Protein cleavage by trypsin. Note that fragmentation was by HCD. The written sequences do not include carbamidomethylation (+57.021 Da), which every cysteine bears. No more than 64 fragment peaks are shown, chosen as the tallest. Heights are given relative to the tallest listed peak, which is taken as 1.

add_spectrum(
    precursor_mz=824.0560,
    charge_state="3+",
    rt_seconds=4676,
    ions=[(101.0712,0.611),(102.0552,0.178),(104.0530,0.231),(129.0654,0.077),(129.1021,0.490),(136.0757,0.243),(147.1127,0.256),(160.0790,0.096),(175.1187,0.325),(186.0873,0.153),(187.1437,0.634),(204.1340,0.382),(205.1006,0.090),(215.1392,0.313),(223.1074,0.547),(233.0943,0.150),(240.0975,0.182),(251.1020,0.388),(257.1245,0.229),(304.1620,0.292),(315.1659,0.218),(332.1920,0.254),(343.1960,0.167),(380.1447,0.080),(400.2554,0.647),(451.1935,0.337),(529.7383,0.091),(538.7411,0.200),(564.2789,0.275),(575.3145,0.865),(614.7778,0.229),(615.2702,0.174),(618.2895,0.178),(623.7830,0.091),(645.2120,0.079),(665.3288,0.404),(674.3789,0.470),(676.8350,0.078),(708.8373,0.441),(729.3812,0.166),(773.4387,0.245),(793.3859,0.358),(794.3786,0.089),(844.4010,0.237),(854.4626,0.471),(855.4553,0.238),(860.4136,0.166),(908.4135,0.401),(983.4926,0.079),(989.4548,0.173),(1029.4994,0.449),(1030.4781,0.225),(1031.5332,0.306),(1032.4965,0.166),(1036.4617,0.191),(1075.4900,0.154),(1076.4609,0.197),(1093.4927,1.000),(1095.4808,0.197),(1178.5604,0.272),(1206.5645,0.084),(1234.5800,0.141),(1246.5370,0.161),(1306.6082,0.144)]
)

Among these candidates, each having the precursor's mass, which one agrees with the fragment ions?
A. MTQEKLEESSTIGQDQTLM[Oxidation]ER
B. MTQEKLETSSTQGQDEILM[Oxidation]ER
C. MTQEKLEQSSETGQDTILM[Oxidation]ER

Answer: A
The b and y ion matches total 15 for A, 8 for B and 8 for C.

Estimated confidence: 99%
Assignments: 175.12 y(1)+ | 304.16 y(2)+ | 451.19 y(3)+ | 564.28 y(4)+ | 665.33 y(5)+ | 793.39 y(6)+ | 908.41 y(7)+ | 1036.46 y(8)+ | 1093.49 y(9)+ | 1206.56 y(10)+ | 233.09 b(2)+ | 618.29 b(5)+ | 860.41 b(7)+ | 989.45 b(8)+ | 538.74 b(9)++ | 729.38 y(6)-CH4SO+ | 1075.49 y(9)-H2O+ | 1076.46 y(9)-NH3+ | 529.74 b(9)-H2O++ | 623.78 b(11)-H2O++ | 708.84 b(13)-H2O++ | 205.10 a(2)+ | 343.20 internal QTL | 101.07 imm(Q) | 102.06 imm(E) | 104.05 imm(M)